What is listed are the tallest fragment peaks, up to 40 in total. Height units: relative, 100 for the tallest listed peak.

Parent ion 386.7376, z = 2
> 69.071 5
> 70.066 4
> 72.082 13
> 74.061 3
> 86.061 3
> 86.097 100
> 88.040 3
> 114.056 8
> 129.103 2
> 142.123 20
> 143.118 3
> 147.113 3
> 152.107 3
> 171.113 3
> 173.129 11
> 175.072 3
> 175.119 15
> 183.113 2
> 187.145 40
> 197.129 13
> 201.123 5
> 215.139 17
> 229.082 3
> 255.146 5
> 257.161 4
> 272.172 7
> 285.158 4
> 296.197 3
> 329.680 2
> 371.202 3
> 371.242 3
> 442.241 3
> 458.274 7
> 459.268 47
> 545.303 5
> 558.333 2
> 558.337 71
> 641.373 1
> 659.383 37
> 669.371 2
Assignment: ITVANVR (confidence 98%)
Modifications: none
Chemical formula: C33H61N11O10
Calculated monoisotopic mass: 771.4603 Da
Error: +0.5 ppm
Cleavages seen: 4 of 6
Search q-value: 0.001
From protein: Ribosomal protein (BJF96_g1783, A0A2J8DSQ3)
Organism: Verticillium dahliae
Observed mass: 771.461 Da
Residues the ladder does not order: A4-V6
Marked peaks: 86.10: L/I immonium; 558.34: y5; 459.27: y4; 187.15: a2; 659.38: y6; 215.14: b2; 175.12: y1; 72.08: V immonium; 197.13: b2-H2O; 173.13: TV-CO internal; 201.12: TV internal; 285.16: VAN internal; 257.16: y2-NH3; 442.24: y4-NH3; 74.06: T immonium; 371.20: y3-NH3; 143.12: VA-CO internal; 296.20: b3-H2O; 171.11: VA internal; 183.11: TV-H2O internal; 641.37: y6-H2O

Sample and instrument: Taxonomy: Verticillium dahliae JR2. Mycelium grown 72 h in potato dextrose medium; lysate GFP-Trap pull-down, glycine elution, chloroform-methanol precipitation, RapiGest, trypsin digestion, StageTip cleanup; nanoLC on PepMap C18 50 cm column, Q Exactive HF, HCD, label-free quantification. Conditions of this sample: strain: JR2; material: mycelium; medium: potato dextrose medium; time: 72 h growth; extract: GFP-Trap affinity pull-down. Protease used: trypsin. Instrument | Q Exactive HF. Fragment peaks have been charge-reduced to 1+ wherever their charge could be determined.